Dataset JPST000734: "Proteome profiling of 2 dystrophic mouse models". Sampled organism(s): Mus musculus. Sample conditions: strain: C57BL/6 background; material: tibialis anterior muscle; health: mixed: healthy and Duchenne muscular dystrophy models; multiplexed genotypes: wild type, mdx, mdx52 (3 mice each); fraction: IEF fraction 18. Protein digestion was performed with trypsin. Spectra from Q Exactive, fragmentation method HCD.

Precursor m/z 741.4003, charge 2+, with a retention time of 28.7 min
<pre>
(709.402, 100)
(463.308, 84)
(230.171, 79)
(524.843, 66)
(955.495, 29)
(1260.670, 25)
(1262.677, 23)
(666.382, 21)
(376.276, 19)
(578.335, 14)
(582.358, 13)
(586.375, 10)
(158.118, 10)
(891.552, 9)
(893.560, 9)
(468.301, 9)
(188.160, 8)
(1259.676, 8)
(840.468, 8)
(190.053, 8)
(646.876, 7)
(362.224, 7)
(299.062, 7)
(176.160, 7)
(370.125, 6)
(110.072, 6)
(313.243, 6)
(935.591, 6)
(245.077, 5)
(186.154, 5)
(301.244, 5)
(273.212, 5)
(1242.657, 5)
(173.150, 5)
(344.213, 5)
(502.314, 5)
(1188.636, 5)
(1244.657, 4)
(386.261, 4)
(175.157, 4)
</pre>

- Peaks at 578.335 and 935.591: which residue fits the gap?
  A difference of 357.256 is observed; it matches lysine (K) with a TMT 6/10/11-plex tag, residue mass 357.258.

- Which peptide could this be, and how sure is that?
  (+42.01)-M(+15.99)EDIK(+229.16)DSK(+229.16) (99%)

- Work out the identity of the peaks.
  y1 376.276
y2 463.308
y3 578.335
y4 935.591
y4^2 468.301
y5^2 524.843
y6^2 582.358
y7^2 646.876
b1 190.053
b3-CH4SO 370.125
b5-CH4SO 840.468
b6-CH4SO 955.495
parent-CH4SO^2 709.402
internal DIK(+229.16) 586.375
cleaved tag 230.171

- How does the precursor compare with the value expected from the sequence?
  The deviation from the calculated m/z of 741.3997 is +0.8 ppm.

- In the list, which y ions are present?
  y1, y2, y3, y4, y5, y6 and y7.